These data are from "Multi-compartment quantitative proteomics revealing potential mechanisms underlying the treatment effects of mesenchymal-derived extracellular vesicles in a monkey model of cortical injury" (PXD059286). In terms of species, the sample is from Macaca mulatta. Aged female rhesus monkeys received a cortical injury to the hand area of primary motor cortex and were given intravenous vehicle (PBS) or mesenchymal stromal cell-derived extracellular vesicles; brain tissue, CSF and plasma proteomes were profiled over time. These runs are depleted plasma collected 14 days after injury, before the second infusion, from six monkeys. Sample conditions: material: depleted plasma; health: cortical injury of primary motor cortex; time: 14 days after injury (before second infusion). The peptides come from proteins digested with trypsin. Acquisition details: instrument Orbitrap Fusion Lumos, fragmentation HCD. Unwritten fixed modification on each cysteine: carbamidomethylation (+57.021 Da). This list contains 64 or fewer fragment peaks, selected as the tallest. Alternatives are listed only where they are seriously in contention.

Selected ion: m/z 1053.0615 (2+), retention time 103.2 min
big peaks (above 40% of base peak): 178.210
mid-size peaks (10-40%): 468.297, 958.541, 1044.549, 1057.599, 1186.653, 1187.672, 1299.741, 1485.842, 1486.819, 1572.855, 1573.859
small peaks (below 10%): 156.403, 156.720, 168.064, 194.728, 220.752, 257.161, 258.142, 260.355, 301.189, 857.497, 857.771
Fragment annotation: 468.297: y4; 857.497: y7 +FKN; 958.541: y8 +T; 1057.599: y9 +V; 1186.653: y10 +E; 1299.741: y11 +I; 1485.842: y12 +W; 1572.855: y13 +S; 258.142: b2 +EK; 257.161: y2-NH3; 301.189: a3; 1044.549: precursor-NH3^2; 1573.859: y13+i
Leading candidate: EKAGFSWIEVTFKNPPVR
Estimated confidence: 99%
Runners-up: none in contention
PTMs: none
Formula: C99H149N25O26
Monoisotopic mass: 2104.1106 Da
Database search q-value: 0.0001
Measured neutral mass: 2104.108 Da
Residues whose order the peaks leave open: E1-K2, A3-F5, F12-N14, P15-R18